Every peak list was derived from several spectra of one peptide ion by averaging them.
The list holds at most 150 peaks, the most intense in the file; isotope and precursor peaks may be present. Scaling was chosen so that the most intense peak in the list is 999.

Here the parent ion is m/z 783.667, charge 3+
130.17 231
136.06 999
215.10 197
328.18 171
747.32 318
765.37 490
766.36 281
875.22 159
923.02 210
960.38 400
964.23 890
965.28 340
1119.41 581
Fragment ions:
y1-NH3 130.17
y8 960.38
b9 964.23
b9 M+1 965.28
Putative peptide: M(ox)DTDDAPSDPAVASDVNMQEPK 0.45; alternatively MDTDDAPSDPAVASDVNM(ox)QEPK 0.15; alternatively anything else 0.40

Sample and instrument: The sample analysed here came from Zea mays. Fragmentation was done with HCD. Fragment tolerance: 0.5 m/z.